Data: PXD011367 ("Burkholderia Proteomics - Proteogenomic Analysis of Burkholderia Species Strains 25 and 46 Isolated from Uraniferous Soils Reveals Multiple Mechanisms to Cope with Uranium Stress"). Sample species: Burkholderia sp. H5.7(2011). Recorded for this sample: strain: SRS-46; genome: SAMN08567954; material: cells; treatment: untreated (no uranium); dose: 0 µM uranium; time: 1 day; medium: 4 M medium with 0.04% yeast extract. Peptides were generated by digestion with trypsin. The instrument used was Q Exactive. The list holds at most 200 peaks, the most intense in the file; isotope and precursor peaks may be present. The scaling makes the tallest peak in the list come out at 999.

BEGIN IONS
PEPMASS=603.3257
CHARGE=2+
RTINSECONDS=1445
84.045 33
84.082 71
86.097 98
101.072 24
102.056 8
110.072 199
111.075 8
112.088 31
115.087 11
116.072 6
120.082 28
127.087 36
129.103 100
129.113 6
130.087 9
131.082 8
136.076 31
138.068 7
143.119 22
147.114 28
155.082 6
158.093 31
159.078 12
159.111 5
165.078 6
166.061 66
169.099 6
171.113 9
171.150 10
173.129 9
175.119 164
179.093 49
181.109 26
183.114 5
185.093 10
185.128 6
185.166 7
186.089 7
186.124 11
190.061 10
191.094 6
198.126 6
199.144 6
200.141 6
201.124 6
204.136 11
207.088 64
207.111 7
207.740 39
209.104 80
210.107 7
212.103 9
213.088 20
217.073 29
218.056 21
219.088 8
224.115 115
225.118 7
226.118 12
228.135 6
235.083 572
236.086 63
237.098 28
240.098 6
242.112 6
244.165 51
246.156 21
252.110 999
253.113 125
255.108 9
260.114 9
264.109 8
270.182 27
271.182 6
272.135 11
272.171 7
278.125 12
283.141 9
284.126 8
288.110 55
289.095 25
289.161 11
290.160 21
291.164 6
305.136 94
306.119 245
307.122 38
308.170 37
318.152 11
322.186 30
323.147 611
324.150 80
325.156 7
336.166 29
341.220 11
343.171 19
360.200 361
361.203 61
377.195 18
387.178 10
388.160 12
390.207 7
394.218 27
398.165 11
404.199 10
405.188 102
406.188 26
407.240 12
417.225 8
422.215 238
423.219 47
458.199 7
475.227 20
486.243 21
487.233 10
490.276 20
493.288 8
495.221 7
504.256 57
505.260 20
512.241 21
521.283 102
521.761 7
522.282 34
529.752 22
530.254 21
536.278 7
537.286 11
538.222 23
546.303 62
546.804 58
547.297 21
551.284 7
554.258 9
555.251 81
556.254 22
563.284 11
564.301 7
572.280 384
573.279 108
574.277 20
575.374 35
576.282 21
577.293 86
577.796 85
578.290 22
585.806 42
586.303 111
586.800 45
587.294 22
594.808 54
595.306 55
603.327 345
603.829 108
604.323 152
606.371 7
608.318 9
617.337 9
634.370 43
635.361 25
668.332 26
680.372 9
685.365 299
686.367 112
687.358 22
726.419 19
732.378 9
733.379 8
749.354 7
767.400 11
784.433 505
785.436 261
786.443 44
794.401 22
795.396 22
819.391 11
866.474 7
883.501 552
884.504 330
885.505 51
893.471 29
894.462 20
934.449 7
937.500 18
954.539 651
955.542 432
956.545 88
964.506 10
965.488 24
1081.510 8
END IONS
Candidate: NHAVVLPDANR [99%]
Modifications: none
Chemical formula: C51H84N18O16
Error: +4.6 ppm
Matched intensity: 80%
Bond coverage: 10 of 10
Measured neutral mass: 1204.637 Da
Stretches of unproven order: none
Fragment ions:
86.097: imm(L/I)
110.072: imm(H)
111.075: imm(H) isotope
112.088: imm(R-NH3)
129.113: imm(R)
143.119: AV-CO internal
158.093: y1-NH3+
171.113: AV internal
171.150: VV-CO internal
175.119: y1+
181.109: HA-CO internal
185.093: PD-CO internal
186.089: AN internal
199.144: VV internal
209.104: HA internal
210.107: HA internal isotope
213.088: PD internal
224.115: a2+
225.118: a2+ isotope
235.083: b2-NH3+
236.086: b2-NH3+ isotope
252.110: b2+
253.113: b2+ isotope
270.182: AVV internal
272.135: y2-NH3+
284.126: PDA internal
289.161: y2+
305.136: b3-H2O+
306.119: b3-NH3+
307.122: b3-NH3+ isotope
308.170: HAV internal
323.147: b3+
324.150: b3+ isotope
325.156: b3+ 2nd isotope
343.171: y3-NH3+
360.200: y3+
361.203: y3+ isotope
394.218: a4+
398.165: PDAN internal
405.188: b4-NH3+
406.188: b4-NH3+ isotope
407.240: HAVV internal
422.215: b4+
423.219: b4+ isotope
458.199: y4-NH3+
475.227: y4+
493.288: a5+
504.256: b5-NH3+
505.260: b5-NH3+ isotope
521.283: b5+
522.282: b5+ isotope
546.303: y10++
546.804: y10++ isotope
555.251: y5-NH3+
556.254: y5-NH3+ isotope
572.280: y5+
573.279: y5+ isotope
594.808: precursor-NH3++
595.306: precursor-NH3++ isotope
603.327: precursor++
603.829: precursor++ isotope
606.371: a6+
617.337: b6-NH3+
634.370: b6+
668.332: y6-NH3+
685.365: y6+
686.367: y6+ isotope
767.400: y7-NH3+
784.433: y7+
785.436: y7+ isotope
786.443: y7+ 2nd isotope
866.474: y8-NH3+
883.501: y8+
884.504: y8+ isotope
885.505: y8+ 2nd isotope
954.539: y9+
955.542: y9+ isotope
956.545: y9+ 2nd isotope